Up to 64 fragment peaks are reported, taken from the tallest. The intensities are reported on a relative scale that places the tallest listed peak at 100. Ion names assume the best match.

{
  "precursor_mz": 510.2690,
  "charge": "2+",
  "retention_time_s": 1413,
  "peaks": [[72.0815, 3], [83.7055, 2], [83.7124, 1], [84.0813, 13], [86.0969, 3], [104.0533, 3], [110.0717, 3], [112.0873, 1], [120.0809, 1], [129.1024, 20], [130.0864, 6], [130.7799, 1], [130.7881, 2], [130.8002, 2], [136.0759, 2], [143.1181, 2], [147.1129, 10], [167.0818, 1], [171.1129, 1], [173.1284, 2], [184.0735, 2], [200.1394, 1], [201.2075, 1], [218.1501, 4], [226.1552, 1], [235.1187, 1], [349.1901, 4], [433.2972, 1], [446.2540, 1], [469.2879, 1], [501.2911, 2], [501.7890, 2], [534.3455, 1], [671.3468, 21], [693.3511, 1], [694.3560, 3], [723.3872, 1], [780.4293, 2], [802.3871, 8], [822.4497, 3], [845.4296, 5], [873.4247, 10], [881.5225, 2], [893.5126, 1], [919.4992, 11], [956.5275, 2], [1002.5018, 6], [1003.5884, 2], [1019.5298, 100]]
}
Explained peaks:
| m/z | ion |
|---|---|
| 147.1129 | y(1) +K |
| 218.1501 | y(2) +A |
| 349.1901 | y(3) +M |
| 469.2879 | b(4) |
| 671.3468 | b(6) +SD |
| 802.3871 | b(7) +M |
| 873.4247 | b(8) +A |
| 129.1024 | y(1)-H2O |
| 130.0864 | y(1)-NH3 |
| 200.1394 | y(2)-H2O |
| 845.4296 | a(8) |
| 1019.5298 | parent |
| 84.0813 | immonium K-NH3 |
| 86.0969 | immonium L/I |
| 104.0533 | immonium M |
| 112.0873 | immonium R-NH3 |
Top hit: RLAQSDMAK (confident)
Chemical formula: C41H74N14O14S
Calculated mass: 1018.5230 Da
Precursor mass error: +0.5 ppm
Matched intensity: 75%
Bonds covered: 4 of 8
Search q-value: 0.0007
Protein match: Nuclear pore complex protein Nup98-Nup96 (NUP98, P52948)
Location: 1741-1749

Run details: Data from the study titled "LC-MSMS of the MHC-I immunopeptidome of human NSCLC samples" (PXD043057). Sample species: Homo sapiens. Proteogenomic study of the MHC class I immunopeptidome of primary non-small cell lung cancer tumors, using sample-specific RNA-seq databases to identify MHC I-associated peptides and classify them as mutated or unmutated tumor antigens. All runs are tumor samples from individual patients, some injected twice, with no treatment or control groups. Sample conditions: material: lung tumor tissue; clinical group: non-small cell lung carcinoma; extract: MHC class I immunoprecipitation (W6/32), eluted peptides. Proteolytic digestion was not part of the sample preparation. Spectrometer: orbitrap.